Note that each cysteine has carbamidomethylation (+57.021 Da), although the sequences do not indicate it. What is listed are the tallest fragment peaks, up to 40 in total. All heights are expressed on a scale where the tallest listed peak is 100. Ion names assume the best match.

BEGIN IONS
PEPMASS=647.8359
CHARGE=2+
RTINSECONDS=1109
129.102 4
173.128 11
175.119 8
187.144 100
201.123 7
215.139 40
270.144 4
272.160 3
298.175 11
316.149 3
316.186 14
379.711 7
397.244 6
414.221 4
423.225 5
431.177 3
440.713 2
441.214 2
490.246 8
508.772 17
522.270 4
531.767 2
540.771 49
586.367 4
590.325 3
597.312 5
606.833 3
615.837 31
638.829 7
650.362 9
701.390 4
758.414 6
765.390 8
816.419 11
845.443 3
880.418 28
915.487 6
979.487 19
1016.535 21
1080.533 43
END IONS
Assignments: int. TV-28 at 173.128 | y1 at 175.119 | a2 at 187.144 | int. TV at 201.123 | b2 at 215.139 | b3-18 at 298.175 | int. TVD at 316.149 | b3 at 316.186 | b4-18 at 397.244 | int. TVDD at 431.177 | y7(2+) at 440.713 | y7(2+)+i at 441.214 | y8(2+) at 490.246 | y9-64(2+) at 508.772 | y4 at 522.270 | y9-18(2+) at 531.767 | y9(2+) at 540.771 | y5-64 at 586.367 | y10(2+) at 597.312 | p-64(2+) at 615.837 | p-18(2+) at 638.829 | y5 at 650.362 | y6-64 at 701.390 | y6 at 765.390 | y7-64 at 816.419 | y7 at 880.418 | y8-64 at 915.487 | y8 at 979.487 | y9-64 at 1016.535 | y9 at 1080.533
Peptide call: TITVDDKM[Oxidation]SLR (prob. 99%)
Molecular formula: C53H95N15O20S; Calculated monoisotopic mass: 1293.6599 Da; Mass error: -2.0 ppm; Backbone bonds with an ion: 8 of 10; Precursor neutral mass: 1293.657 Da

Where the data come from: This one is from Homo sapiens. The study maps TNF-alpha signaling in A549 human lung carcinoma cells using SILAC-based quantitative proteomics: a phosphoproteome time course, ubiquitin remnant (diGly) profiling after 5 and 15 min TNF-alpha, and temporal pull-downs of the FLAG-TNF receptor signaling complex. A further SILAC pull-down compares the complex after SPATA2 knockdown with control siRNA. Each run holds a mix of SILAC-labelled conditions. Digestion was done with trypsin. Ion dissociation was performed by HCD.